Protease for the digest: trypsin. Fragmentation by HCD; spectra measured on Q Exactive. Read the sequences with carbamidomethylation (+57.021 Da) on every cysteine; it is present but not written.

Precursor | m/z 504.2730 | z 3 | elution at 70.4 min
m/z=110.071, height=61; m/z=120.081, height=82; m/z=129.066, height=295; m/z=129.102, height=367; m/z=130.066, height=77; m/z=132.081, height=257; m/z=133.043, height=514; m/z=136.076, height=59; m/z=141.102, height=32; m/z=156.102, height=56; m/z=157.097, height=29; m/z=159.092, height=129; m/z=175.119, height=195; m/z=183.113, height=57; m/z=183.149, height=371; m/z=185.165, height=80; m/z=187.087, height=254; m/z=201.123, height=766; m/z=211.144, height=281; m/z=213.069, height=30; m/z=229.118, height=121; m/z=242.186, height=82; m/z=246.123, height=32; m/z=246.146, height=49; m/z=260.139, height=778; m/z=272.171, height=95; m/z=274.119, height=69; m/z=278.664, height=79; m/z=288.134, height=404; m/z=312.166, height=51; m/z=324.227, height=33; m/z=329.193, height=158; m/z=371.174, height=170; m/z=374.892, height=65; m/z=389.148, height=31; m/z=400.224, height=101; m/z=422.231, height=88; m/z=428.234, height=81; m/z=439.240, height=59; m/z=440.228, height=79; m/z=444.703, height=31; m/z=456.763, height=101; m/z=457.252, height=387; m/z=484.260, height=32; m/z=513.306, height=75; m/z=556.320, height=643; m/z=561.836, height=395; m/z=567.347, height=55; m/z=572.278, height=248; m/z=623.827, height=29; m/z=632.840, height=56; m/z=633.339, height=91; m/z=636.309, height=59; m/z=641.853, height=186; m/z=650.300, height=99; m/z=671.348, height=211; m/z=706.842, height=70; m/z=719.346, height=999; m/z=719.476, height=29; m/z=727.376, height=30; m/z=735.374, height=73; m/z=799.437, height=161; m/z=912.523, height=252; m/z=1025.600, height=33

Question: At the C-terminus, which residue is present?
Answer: R, that is, arginine.

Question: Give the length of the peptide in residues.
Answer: A total of 13 residues.

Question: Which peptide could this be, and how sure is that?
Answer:
* DICPILKDPNAVR [secure, 99%]

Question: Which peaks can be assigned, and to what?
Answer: 201.123: a2; 556.320: y5; 133.043: imm C(cam); 561.836: y10++; 912.523: y8; 671.348: y6; 175.119: y1; 641.853: y11++; 371.174: int ICP; 799.437: y7; 229.118: b2; 456.763: y8++; 400.224: y7++; 633.339: y11-NH3++; 428.234: y11+++; 278.664: y5++; 513.306: y9++; 374.892: y10+++; 632.840: y11-H2O++; 567.347: int PILKD; 1025.600: y9; 324.227: int PIL; 484.260: int ICPI; 389.148: b3